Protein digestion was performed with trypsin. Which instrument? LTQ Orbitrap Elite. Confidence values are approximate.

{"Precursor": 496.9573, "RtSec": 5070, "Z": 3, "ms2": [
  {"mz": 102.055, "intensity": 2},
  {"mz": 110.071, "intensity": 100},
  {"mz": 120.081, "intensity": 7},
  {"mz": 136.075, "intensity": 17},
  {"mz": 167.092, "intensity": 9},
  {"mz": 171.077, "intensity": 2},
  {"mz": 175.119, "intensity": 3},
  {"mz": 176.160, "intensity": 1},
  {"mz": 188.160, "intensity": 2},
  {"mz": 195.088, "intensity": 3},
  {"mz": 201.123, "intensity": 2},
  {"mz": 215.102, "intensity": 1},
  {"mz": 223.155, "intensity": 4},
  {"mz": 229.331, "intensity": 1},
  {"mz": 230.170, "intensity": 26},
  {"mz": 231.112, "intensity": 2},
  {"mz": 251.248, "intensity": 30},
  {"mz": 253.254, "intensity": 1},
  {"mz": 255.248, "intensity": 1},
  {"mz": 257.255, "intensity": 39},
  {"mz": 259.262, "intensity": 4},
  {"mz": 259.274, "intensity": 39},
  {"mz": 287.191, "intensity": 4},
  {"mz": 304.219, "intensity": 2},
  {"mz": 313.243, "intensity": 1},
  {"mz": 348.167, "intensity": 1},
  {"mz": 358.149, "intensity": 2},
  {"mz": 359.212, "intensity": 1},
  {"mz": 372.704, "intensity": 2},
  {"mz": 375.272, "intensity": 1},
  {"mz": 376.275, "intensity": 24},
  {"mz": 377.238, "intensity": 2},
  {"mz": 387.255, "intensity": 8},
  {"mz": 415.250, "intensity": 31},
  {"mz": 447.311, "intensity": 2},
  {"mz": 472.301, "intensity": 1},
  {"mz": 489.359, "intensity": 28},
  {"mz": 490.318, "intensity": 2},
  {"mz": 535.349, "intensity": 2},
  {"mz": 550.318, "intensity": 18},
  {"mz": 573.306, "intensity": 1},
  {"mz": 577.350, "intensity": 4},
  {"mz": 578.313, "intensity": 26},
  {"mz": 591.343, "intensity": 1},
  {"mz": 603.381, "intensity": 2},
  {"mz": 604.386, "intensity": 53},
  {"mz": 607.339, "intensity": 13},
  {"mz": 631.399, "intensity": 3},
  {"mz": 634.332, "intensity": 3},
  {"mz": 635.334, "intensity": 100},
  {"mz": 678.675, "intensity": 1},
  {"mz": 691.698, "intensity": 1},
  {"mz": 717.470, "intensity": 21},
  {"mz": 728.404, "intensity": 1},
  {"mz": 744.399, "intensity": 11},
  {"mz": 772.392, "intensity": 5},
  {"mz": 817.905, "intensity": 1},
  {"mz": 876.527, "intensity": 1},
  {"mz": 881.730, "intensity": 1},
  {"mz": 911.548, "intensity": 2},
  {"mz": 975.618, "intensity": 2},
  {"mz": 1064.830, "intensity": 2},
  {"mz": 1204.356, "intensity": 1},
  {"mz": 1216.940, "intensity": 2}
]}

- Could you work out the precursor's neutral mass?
  1487.850 Da [(m/z − 1.00728) × 3].

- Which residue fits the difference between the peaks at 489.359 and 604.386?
  They sit 115.027 apart, and that matches aspartate (D) (residue mass 115.027).

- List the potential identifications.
  [TMT6plex]-GQYGHIDLK[TMT6plex] (prob. 0.99)

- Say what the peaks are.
  y1+ = 376.275, y2+ = 489.359, y3+ = 604.386, y4+ = 717.470, y6+ = 911.548, b1+ = 287.191, b2+ = 415.250, b3+ = 578.313, b4+ = 635.334, b5+ = 772.392, a2+ = 387.255, a3+ = 550.318, a4+ = 607.339, a5+ = 744.399, int GH-CO = 167.092, int GH = 195.088, int YGH = 358.149, imm(H) = 110.071, imm(Y) = 136.075, intact tag = 230.170

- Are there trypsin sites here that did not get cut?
  None were missed.

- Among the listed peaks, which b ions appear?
  b1, b2, b3, b4 and b5.

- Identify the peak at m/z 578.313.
  The peak at m/z 578.313 is the ion b3+, which here means the first 3 residues (GQY), charge 1+.

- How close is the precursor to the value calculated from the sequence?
  The theoretical value, m/z 496.9573, yields a relative error of -0.1 ppm.